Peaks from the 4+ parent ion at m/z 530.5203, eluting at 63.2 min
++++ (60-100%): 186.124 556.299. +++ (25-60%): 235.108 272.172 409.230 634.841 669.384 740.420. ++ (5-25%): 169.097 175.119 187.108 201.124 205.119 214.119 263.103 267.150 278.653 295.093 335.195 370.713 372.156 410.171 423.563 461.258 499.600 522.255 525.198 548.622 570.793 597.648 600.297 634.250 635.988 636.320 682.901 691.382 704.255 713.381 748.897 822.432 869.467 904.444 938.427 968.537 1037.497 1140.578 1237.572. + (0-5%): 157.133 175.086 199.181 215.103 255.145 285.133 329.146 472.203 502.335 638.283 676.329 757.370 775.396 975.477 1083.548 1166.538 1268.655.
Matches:
* NVDFFDIKGDVEALFHPR (high)
PTMs: none
Chemical formula: C98H143N25O28
Precursor error: -0.6 ppm
Intensity explained: 81%
Bonds covered: 16 of 17
Protein match: Phenylalanine--tRNA ligase beta subunit (pheT, Q0KBY8)
Precursor neutral mass: 2118.052 Da
Order not fixed by the main ion series: N1-V2
Assigned peaks: y1+ = 175.12, a2+ = 186.12, VD-CO internal = 187.11, y3++ = 205.12, b2+ = 214.12, VD internal = 215.10, DF-CO internal = 235.11, y2-NH3+ = 255.15, DF internal = 263.10, y2+ = 272.17, y4++ = 278.65, FH internal = 285.13, b3+ = 329.15, y5++ = 335.20, y6++ = 370.71, y3+ = 409.23, DFF internal = 410.17, y11+++ = 423.56, y12+++ = 461.26, y13+++ = 499.60, DFFD internal = 525.20, y14+++ = 548.62, y4+ = 556.30, y10++ = 570.79, y15+++ = 597.65, y11++ = 634.84, y16+++ = 635.99, y16+++ iso1 = 636.32, y5+ = 669.38, y12++ = 691.38, y6+ = 740.42, y13++ = 748.90, y14++ = 822.43, y7+ = 869.47, y8+ = 968.54, y9+ = 1083.55, y10+ = 1140.58

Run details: The sample was prepared from Cupriavidus necator H16. Experimental condition: strain: H16 (DSM 428); genome: GCA_000009285.2; material: whole cells; setting: chemostat steady state; medium: minimal medium, ammonium limitation (fructose carbon source); dilution rate: 0.20 per hour. Cleavage enzyme: trypsin. The instrument was Q Exactive HF, and the fragmentation method was HCD.